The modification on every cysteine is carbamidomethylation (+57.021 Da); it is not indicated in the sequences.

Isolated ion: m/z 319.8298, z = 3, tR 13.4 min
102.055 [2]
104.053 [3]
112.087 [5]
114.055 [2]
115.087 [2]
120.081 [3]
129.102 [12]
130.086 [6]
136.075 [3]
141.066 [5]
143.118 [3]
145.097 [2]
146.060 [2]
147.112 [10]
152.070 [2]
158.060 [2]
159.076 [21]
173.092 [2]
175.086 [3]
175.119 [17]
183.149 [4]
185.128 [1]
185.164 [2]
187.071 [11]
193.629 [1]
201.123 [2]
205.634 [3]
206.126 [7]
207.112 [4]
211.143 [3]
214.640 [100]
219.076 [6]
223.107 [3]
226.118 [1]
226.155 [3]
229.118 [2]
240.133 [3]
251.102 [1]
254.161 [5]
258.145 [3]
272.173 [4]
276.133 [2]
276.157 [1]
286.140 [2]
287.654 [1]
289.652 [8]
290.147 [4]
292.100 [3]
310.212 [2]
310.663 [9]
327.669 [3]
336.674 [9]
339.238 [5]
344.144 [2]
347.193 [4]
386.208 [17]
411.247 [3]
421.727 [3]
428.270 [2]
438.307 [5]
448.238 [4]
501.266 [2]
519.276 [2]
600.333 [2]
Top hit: DAVEDPRR (confidence 98%)
Formula: C38H64N14O15 | Monoisotopic mass: 956.4676 Da | Matched intensity: 58% | Cleavages seen: 5 of 7 | Neutral mass: 956.468 Da | Order not shown by the fragments: E4-D5, P6-R7
Peaks accounted for: [(102.055, "imm. E"), (112.087, "imm. R-NH3"), (159.076, "a2"), (175.119, "y1"), (187.071, "b2"), (201.123, "internal VE-CO"), (206.126, "y3-NH3²⁺"), (214.640, "y3²⁺"), (229.118, "internal VE"), (254.161, "internal PR"), (258.145, "a3"), (286.140, "b3"), (327.669, "y5-H2O²⁺"), (336.674, "y5²⁺"), (344.144, "internal VED"), (386.208, "y6²⁺"), (411.247, "y3-NH3"), (421.727, "y7²⁺"), (428.270, "y3")]

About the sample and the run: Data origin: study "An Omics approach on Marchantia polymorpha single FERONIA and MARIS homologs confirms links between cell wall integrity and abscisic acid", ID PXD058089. Derived from Marchantia polymorpha. Experimental condition: run type: fraction series; material: thallus with rhizoids; pooled conditions: Tak-1, Tak-2, Mpfer-1, Mpmri-1; extract: strong cation exchange fractionation; fraction: SCX fraction 7. The sample was digested using trypsin. The mass spectrometer used was Q Exactive Plus, with HCD as the fragmentation method.